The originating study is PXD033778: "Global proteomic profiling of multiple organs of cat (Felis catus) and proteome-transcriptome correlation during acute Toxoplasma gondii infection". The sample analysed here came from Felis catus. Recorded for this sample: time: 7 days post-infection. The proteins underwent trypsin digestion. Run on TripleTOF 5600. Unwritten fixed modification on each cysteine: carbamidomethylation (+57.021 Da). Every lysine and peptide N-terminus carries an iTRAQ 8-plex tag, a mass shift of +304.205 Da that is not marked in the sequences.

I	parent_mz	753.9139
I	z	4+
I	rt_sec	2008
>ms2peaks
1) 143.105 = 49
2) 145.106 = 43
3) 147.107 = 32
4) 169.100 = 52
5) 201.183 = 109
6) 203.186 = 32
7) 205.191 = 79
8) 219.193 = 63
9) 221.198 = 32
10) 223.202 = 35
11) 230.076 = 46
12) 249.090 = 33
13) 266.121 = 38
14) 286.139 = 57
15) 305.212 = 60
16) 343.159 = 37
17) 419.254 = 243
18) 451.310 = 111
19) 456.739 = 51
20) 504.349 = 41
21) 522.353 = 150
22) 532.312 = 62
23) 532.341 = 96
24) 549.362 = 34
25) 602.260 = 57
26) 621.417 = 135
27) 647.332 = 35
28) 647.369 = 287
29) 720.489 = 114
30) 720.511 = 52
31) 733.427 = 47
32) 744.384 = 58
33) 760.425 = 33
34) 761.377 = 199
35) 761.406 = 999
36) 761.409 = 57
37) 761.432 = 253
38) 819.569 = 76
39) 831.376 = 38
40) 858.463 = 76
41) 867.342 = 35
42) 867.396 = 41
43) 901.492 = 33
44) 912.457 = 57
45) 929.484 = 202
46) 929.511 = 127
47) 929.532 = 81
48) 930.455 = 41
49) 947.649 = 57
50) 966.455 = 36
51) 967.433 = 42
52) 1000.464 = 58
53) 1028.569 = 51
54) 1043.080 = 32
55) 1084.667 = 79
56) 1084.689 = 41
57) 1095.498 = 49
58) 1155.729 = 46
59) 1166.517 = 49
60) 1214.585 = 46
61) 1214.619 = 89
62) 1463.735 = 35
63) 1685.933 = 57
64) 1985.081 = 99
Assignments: 647.369 is b3 | 419.254 is b1 | 929.484 is b14 2+ | 522.353 is y2 | 621.417 is y3 | 929.511 is b6 | 720.489 is y4 | 451.310 is y1 | 1985.081 is y15 | 532.341 is b2 | 1214.619 is b9 | 858.463 is b5 | 819.569 is y5 | 305.212 is tag ion | 744.384 is b4-NH3 | 286.139 is int(VAD) | 761.409 is b4 | 912.457 is b6-NH3 | 1685.933 is y12 | 1028.569 is b7 | 1155.729 is y8 | 1084.689 is y7 | 504.349 is a2 | 343.159 is int(IDN)
Peptide: NIDNPAVADIYTEHAHQVVVAK
Est. probability: 99%
Modified residues: only the fixed ones
Formula: C120[13C]14H214N36[15N]2O40
Monoisotopic mass: 3011.6290 Da
Error: -0.8 ppm
Protein match: WD repeat domain 1 (WDR1, A0ABI7ZXA9)
Location: 44-65
Species: Felis catus
Measured neutral mass: 3011.626 Da